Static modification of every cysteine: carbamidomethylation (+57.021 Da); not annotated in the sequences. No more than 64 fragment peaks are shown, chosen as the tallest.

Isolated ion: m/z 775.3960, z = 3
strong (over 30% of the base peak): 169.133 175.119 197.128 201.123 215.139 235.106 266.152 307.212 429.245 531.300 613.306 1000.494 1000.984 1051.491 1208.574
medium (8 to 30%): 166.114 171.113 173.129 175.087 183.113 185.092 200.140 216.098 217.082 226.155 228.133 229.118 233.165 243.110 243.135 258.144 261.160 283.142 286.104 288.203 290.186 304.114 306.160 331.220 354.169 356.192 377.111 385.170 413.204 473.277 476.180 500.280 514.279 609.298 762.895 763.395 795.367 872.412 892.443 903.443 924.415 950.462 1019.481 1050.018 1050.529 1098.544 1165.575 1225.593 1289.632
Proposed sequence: KPVTDCVISVPSFFTDAERR, 0.90
Modified residues: only the fixed ones
Elemental formula: C102H162N28O32S
Calculated monoisotopic mass: 2323.1631 Da
Matched intensity: 32%
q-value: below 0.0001
Source protein: Heat shock protein 105 kDa (HSPH1, Q92598)
Species: Homo sapiens
Residues whose order the peaks leave open: V3-D5, C6-V7, I8-V10, P11-D16, A17-E18
Ions assigned: 175.119: y1, 613.306: y10^2, 1208.574: y10-17, 531.300: y4, 307.212: b3-18, 266.152: y4^2, 892.443: y15^2, 1098.544: y19^2, 413.204: PVTD internal, 1225.593: y10, 226.155: b2, 166.114: y2^2, 476.180: VTDC internal, 514.279: y4-17, 331.220: y2, 377.111: TDC internal, 1050.018: y18^2, 762.895: y13^2

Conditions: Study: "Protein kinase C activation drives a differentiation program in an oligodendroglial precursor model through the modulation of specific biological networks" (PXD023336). The sample was prepared from Homo sapiens. Sample conditions: strain: MO3.13 oligodendroglial cell line; material: cells; treatment: untreated control; medium: DMEM high glucose with 10% FBS. The sample was digested using trypsin. Note that the data were acquired on Q Exactive with HCD fragmentation.